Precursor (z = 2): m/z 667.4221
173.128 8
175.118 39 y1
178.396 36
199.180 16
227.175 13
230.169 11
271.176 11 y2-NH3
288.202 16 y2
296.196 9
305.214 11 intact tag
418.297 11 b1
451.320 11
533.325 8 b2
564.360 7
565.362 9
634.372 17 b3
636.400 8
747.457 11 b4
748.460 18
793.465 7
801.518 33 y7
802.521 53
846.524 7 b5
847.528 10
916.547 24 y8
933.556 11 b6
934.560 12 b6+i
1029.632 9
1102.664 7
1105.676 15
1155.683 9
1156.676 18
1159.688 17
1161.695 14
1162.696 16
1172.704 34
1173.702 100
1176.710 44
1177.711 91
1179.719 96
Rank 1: [TMTpro]-IDTIVSILR
Confidence: 0.99
Lower-ranked matches: none in contention
Mods: a TMTpro tag on the N-terminus
Elemental formula: C54[13C]7H109N13[15N]2O17
Monoisotopic mass: 1332.8301 Da
Error: -0.4 ppm
Bond coverage: 8 of 8
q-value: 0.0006
From protein: Protein SEY1 (SEY1, Q99287)
Position in protein: 553-561
Protein's organism: Saccharomyces cerevisiae

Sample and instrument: The sample originates from Saccharomyces cerevisiae. Sample details: strain: W303; material: cells; genotype: wild type; medium: YEPD (yeast extract, peptone, glucose); method: TMT isobaric labelling. Proteins were subjected to digestion with trypsin. How were the ions fragmented? By HCD.